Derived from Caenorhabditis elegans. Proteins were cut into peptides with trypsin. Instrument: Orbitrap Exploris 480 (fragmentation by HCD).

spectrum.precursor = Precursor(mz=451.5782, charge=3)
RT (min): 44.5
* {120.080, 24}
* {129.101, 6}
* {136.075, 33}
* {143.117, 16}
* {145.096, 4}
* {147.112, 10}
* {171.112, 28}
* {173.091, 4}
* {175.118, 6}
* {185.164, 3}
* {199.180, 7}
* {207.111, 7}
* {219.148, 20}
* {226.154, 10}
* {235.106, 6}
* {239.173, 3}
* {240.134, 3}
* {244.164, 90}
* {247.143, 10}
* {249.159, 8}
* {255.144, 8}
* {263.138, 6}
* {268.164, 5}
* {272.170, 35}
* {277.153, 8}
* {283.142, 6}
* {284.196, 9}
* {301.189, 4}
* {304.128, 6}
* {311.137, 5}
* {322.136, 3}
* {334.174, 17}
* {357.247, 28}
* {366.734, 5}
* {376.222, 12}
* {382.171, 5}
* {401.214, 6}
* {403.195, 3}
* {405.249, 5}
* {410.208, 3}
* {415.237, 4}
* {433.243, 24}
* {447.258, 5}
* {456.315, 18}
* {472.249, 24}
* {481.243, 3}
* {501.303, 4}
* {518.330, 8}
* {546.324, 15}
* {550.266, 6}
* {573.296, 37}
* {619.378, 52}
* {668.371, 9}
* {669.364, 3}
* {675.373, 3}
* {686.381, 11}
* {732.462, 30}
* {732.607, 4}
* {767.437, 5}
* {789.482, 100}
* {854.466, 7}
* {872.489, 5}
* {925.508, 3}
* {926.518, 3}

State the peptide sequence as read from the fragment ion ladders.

The precursor is at m/z 451.5782, its charge is 3+, and its neutral mass is 1351.713 Da.

Reading the y ions from the C-terminus, with water plus a proton (19.018) as the start:
y1 175.118: +156.100 = R
y2 272.170: +97.052 = P
y3 401.214: +129.044 = E
y4 472.249: +71.035 = A
y5 573.296: +101.047 = T
y6 686.381: +113.085 = L/I
y8 872.489: +186.108 = tentatively S + V, order unknown
Delta mass, final y ion to intact peptide (MH+): 480.23 = a stretch that the mass alone does not identify

Stepping through the b ions from the N-terminus, beginning from a proton (1.007):
b2 247.143: +246.136 = tentatively F + V, order unknown
b3 410.208: +163.065 = Y
b4 481.243: +71.035 = A

Putting the steps together: [gap 246.136]YA[gap 186.108]LTAEPR. This is not a full sequence. Mass does not tell L from I, so L stands for either.

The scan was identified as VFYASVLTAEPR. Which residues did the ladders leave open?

246.136 = VF (calculated 246.137)
186.108 = SV (calculated 186.100)
Calculated mass 1351.714 Da; observed 1351.713 Da.

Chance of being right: 99%
Assignments: 120.080 immonium F, 136.075 immonium Y, 175.118 y1, 219.148 a2, 247.143 b2, 255.144 y2-NH3, 272.170 y2, 304.128 internal YAS-H2O, 322.136 internal YAS, 401.214 y3, 410.208 b3, 472.249 y4, 481.243 b4, 550.266 b5-H2O, 573.296 y5, 668.371 y6-H2O, 669.364 y6-NH3, 686.381 y6, 767.437 y7-H2O, 854.466 y8-H2O, 872.489 y8, 925.508 y9-H2O, 926.518 y9-H2O iso1